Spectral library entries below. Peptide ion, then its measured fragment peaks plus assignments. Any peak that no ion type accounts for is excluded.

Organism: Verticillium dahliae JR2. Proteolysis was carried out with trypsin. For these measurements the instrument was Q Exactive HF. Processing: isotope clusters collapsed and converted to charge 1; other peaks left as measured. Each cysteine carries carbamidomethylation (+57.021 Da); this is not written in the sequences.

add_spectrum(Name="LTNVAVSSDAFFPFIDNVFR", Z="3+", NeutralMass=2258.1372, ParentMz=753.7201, moz=[175.119, 186.124, 187.144, 197.129, 214.119, 216.098, 217.134, 245.129, 274.102, 285.156, 311.170, 315.166, 329.182, 361.136, 386.202, 400.256, 428.250, 473.241, 499.291, 535.298, 581.336, 598.356, 650.327, 763.411, 887.454, 910.480, 941.462, 990.505, 1007.531, 1154.595, 1372.693], relInt=[3, 3, 1, 1, 3, 3, 14, 10, 2, 1, 3, 3, 4, 3, 1, 3, 3, 3, 5, 17, 2, 5, 17, 24, 1, 22, 1, 3, 100, 12, 1], assignment=["y1", "internal NV-28", "a2", "b2-18", "internal NV", "internal TN", "internal FP-28", "internal FP", "internal SDA", "internal NVA", "b3-18", "internal TNV", "b3", "internal SSDA", "internal TNVA", "a4", "b4", "internal PFID", "b5", "y4", "b6-17", "b6", "y5", "y6", "b9", "y7", "b10-17", "y8-17", "y8", "y9", "y11"])
Assignment confidence: confident, 99%

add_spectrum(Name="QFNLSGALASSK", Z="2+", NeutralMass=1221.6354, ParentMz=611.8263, moz=[86.097, 87.056, 101.071, 120.081, 129.103, 130.086, 147.113, 157.134, 183.113, 185.130, 200.139, 201.124, 216.098, 216.134, 228.135, 234.146, 242.150, 248.140, 258.124, 259.107, 276.134, 321.178, 329.182, 372.167, 373.151, 390.178, 392.213, 485.246, 505.298, 576.339, 633.356, 700.338, 702.388, 720.390, 813.432, 833.476, 884.474, 947.522, 1094.595], relInt=[38, 5, 9, 36, 22, 9, 19, 3, 5, 4, 9, 3, 6, 4, 4, 21, 5, 46, 21, 26, 18, 48, 4, 16, 99, 16, 37, 20, 20, 5, 58, 14, 4, 100, 12, 32, 4, 33, 4], assignment=["immonium L/I", "immonium N", "a1", "immonium F", "y1-18", "y1-17", "y1", "internal AL-28", "internal LS-18", "internal AL", "internal NL-28", "internal LS", "internal SGA", "y2-18", "internal NL", "y2", "internal GAL", "a2", "b2-18", "b2-17", "b2", "y3", "internal LSGA", "b3-18", "b3-17", "b3", "y4", "b4-18", "y5", "y6", "y7", "b7-18", "y8-18", "y8", "b8-18", "y9", "b9-18", "y10", "y11"])
Assignment confidence: confident, 99%

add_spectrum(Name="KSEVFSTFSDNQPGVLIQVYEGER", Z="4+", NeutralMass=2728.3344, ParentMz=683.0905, moz=[226.119, 229.119, 242.150, 243.109, 254.150, 293.115, 316.151, 355.234, 361.184, 367.236, 431.706, 444.244, 445.167, 480.318, 490.225, 591.313, 608.374, 653.289, 660.331, 680.360, 735.383, 752.358, 761.379, 779.394, 862.404, 863.385, 880.418, 926.457, 993.497, 1013.487, 1106.587, 1128.514, 1359.725, 1370.602], relInt=[3, 3, 5, 3, 34, 4, 5, 3, 32, 22, 4, 9, 4, 3, 34, 16, 6, 100, 5, 4, 3, 76, 15, 21, 4, 14, 66, 5, 32, 4, 28, 4, 9, 17], assignment=["internal QP", "internal EV", "internal IQ", "internal NQ", "internal PGV", "internal YE", "internal SEV", "internal LIQ", "y3", "internal PGVL", "y7-18^2", "b4", "internal SDNQ", "internal PGVLI", "y4", "b5", "internal PGVLIQ", "y5", "b6-18", "y12^2", "y13-18^2", "y6", "b7-18", "b7", "y7-18", "y7-17", "y7", "b8", "y8", "b9", "y9", "b10", "y12", "b12"])
Assignment confidence: confident, 99%

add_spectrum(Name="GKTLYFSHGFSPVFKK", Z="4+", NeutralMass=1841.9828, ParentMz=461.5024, moz=[129.103, 130.086, 136.076, 147.113, 169.097, 186.124, 257.196, 275.208, 400.257, 404.264, 422.276, 429.186, 487.743, 521.345, 523.793, 535.233, 604.304, 618.398], relInt=[100, 7, 26, 10, 6, 18, 2, 12, 3, 2, 24, 2, 2, 5, 2, 1, 2, 3], assignment=["y1-18", "y1-17", "immonium Y", "y1", "b2-17", "b2", "y2-18", "y2", "b4", "y3-18", "y3", "internal FSHG", "b9-17^2", "y4", "y9^2", "internal YFSH", "b11-18^2", "y5"])
Assignment confidence: confident, 99%

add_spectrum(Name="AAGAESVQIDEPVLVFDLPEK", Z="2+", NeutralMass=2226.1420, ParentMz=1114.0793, moz=[200.103, 227.103, 243.144, 258.110, 271.140, 315.165, 329.146, 373.208, 400.182, 469.201, 486.293, 487.216, 556.350, 558.287, 568.273, 586.285, 601.319, 671.380, 696.327, 714.341, 748.389, 827.418, 847.453, 960.534, 1156.667, 1285.691, 1400.726, 1513.803, 1641.874, 1740.946, 1827.951], relInt=[36, 8, 6, 10, 12, 10, 8, 76, 33, 27, 42, 9, 5, 7, 25, 10, 20, 12, 11, 18, 64, 8, 29, 20, 60, 35, 70, 100, 48, 10, 20], assignment=["b3", "internal EP", "a4", "internal GAE", "b4", "internal SVQ", "internal AGAE", "y3", "b5", "b6-18", "y4", "b6", "internal PVLVF", "a7", "b7-18", "b7", "y5", "internal PVLVFD", "b8-18", "b8", "y6", "b9", "y7", "y8", "y10", "y11", "y12", "y13", "y14", "y15", "y16"])
Assignment confidence: confident, 99%

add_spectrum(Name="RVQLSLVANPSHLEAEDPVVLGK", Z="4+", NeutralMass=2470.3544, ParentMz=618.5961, moz=[171.114, 173.129, 183.114, 186.088, 186.125, 197.130, 201.123, 204.135, 228.135, 242.151, 296.199, 317.219, 341.220, 384.235, 416.287, 469.327, 497.321, 556.359, 566.343, 584.354, 612.408, 669.442, 697.437, 727.426, 745.899, 768.513, 796.508, 867.541, 927.513, 1056.556, 1169.639, 1675.863], relInt=[8, 3, 3, 3, 3, 7, 4, 22, 4, 7, 3, 27, 3, 17, 14, 7, 10, 7, 34, 42, 40, 39, 100, 5, 3, 11, 26, 6, 9, 17, 11, 5], assignment=["internal VA", "internal LS-28", "internal LS-18", "internal AN", "y2-18", "internal PV", "internal LS", "y2", "internal VQ", "internal QL", "internal PVV", "y3", "internal VQL", "b3", "y4", "a4", "b4", "a5", "b5-18", "b5", "y6", "a6", "b6", "y7", "y14^2", "a7", "b7", "b8", "y9", "y10", "y11", "y16"])
Assignment confidence: confident, 99%